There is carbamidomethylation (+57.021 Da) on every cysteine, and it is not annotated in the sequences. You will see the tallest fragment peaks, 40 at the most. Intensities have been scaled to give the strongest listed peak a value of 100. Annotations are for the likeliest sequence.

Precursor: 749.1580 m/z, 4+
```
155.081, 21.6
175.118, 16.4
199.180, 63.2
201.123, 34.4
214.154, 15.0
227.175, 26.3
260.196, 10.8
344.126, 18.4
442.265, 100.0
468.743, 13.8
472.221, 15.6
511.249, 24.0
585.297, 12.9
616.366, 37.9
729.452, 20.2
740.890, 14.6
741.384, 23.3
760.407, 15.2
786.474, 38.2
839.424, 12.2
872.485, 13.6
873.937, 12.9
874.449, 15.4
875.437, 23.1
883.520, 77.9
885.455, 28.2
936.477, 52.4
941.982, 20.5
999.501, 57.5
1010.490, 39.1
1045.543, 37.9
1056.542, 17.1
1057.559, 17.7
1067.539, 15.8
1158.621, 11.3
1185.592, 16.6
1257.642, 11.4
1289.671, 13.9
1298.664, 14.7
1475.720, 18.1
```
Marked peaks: y2 (260.196), y6 (616.366), y7 (729.452), y8 (786.474), y9 (883.520), y9^2 (442.265), b11 (1257.642), b17^2 (941.982), b18^2 (999.501), b25^3 (874.449), a2 (201.123), int PG (155.081), int IL-CO (199.180), int IL (227.175), int PMD (344.126), int PMDK (472.221), int PGLGAD (511.249)
Proposed peptides: {"DLPMDKLEAMIRPATLSDLPGLGADILK": "high, 90%"}
Formula: C132H225N33O41S2; Theoretical neutral mass: 2992.5977 Da; Cleavages seen: 9 of 27; Organism: Ruegeria pomeroyi; Order not fixed by the main ion series: D1-I11, R12-S17, G23-D25, L27-K28

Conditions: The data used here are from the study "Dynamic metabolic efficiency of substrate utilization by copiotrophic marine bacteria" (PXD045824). Species listed for the study: Alteromonas macleodii and Ruegeria pomeroyi DSS-3. The sample: strain: DSS-3; material: cells; medium: glucose + acetate. The proteins had been digested by trypsin. The instrument in this experiment was Orbitrap Fusion.